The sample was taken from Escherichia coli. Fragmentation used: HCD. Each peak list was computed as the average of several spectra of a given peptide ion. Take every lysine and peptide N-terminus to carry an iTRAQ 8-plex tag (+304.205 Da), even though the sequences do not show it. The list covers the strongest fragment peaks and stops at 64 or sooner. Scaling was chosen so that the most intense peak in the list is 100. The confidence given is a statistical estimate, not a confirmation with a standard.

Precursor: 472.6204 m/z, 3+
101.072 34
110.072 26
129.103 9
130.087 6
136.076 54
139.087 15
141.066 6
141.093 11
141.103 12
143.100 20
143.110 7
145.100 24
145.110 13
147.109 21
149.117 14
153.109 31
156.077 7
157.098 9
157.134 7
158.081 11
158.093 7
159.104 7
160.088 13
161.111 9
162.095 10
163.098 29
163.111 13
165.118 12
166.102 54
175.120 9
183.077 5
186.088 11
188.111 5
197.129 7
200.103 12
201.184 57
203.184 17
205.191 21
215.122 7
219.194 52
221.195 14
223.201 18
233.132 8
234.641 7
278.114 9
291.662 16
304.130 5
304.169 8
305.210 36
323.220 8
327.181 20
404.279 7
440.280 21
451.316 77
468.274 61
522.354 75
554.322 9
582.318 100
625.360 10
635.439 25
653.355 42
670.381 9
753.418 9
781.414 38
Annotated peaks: 101.072 is imm(Q), 136.076 is imm(Y), 305.210 is tag ion, 440.280 is a(1)+, 451.316 is y(1)+, 468.274 is b(1)+, 522.354 is y(2)+, 554.322 is a(2)+, 582.318 is b(2)+, 625.360 is a(3)+, 635.439 is y(3)+, 653.355 is b(3)+, 753.418 is a(4)+, 781.414 is b(4)+
Peptide call: YNAQLAK
Reliability: 0.99
Elemental formula: C50[13C]14H106N16[15N]2O17 | Bonds covered: 6 of 6 | Protein: PTS system mannose-specific EIIAB component (manX, P69797) | Taxon: Escherichia coli | Order taken from the database: none